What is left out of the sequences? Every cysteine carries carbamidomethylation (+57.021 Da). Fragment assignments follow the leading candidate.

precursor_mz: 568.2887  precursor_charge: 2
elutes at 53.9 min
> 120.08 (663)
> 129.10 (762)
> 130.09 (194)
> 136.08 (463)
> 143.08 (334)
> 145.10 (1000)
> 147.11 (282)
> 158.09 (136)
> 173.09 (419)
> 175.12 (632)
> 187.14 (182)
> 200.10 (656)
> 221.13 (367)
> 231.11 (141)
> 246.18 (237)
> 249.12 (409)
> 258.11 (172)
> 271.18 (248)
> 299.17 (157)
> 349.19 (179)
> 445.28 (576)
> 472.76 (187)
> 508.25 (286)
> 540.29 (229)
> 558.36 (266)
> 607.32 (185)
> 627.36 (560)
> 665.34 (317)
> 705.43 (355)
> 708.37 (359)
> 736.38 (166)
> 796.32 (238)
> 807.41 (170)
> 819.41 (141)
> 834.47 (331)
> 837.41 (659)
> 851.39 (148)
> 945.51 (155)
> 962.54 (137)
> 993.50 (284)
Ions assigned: 175.12 is y1, 508.25 is y4, 607.32 is y5, 708.37 is y6, 837.41 is y7, 993.50 is y9, 143.08 is b2, 200.10 is b3, 299.17 is b4, 158.09 is y1-NH3, 819.41 is y7-H2O, 271.18 is a4, 120.08 is Imm-F
Peptide: AAGVETVAFDR (99%)
Modified residues: none
Chemical formula: C49H78N14O17
Theoretical neutral mass: 1134.5669 Da
Share of listed intensity explained: 35%
Backbone bonds with an ion: 7 of 10
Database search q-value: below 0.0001
Protein match: Large ribosomal subunit protein uL18 (rplR, Q1LI53)
Order not shown by the fragments: A8-D10
Likely also present: TAQEFIAQVK, charge 2, m/z 567.81; its peaks: 147.11 is y1, 173.09 is b2, 246.18 is y2, 445.28 is y4, 558.36 is y5, 705.43 is y6, 834.47 is y7, 962.54 is y8

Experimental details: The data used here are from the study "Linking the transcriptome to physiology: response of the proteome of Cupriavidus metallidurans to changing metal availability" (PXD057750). The sample was sourced from Cupriavidus metallidurans CH34. Sample conditions: medium: Tris-buffered mineral salt medium with sodium gluconate. Proteins were proteolysed with trypsin. The fragmentation method was HCD, and the measurements were made on Orbitrap Exploris 480.